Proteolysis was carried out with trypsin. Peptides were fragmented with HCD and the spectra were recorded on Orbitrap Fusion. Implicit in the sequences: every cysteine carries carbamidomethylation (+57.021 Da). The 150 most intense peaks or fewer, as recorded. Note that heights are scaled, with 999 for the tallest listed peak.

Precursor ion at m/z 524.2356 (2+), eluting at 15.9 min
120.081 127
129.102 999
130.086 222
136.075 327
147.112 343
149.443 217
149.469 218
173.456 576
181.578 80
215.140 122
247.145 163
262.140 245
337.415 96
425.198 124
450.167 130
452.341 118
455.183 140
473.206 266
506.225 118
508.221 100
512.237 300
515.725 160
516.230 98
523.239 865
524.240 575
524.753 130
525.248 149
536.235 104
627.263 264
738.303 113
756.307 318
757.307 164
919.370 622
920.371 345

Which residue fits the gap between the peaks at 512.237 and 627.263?
Difference 115.026, in line with aspartate (D) (residue mass 115.027).

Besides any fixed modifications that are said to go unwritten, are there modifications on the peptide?
No, none to report.

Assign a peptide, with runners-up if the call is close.
#1 KYEDSYDK | confident

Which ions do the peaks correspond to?
y1-18 129.102
y1-17 130.086
immonium Y 136.075
y1 147.112
y2 262.140
y4 512.237
p-17^2 515.725
p-17^2+i 516.230
p^2 524.240
b4 536.235
y5 627.263
y6-18 738.303
y6 756.307
y6+i 757.307
y7 919.370
y7+i 920.371

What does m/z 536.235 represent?
The signal at m/z 536.235 is annotated b4: the first 4 residues (KYED), charge 1+.

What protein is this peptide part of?
Probable cytosol aminopeptidase (pepA, Q8RHT8), residues 8 to 15.